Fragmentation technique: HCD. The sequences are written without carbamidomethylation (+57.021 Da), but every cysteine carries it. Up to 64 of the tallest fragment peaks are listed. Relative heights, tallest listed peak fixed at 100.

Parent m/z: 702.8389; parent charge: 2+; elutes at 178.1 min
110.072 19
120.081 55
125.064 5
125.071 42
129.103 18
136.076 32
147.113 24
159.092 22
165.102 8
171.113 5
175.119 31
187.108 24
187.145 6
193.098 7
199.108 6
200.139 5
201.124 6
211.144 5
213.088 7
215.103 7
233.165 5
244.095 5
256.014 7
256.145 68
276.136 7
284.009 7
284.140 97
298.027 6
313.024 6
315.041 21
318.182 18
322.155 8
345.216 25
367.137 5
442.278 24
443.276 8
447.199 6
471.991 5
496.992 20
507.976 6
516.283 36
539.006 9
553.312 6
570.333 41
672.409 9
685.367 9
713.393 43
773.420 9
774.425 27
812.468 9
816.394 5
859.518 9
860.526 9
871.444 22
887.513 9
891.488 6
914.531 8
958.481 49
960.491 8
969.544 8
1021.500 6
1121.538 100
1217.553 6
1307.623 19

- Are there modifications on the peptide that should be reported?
  Nope.

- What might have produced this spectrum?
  {"PWYSWDQPGLR": "firm, 99%"}

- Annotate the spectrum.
  175.119 y1, 442.278 y4, 570.333 y5, 685.367 y6, 871.444 y7, 958.481 y8, 1121.538 y9, 1307.623 y10, 284.140 b2, 447.199 b3, 553.312 y5-NH3, 256.145 a2, 171.113 GL internal, 244.095 DQ internal, 136.076 Imm-Y, 159.092 Imm-W

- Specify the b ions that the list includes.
  b2 and b3.

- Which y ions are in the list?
  y1, y4, y5, y6, y7, y8, y9 and y10.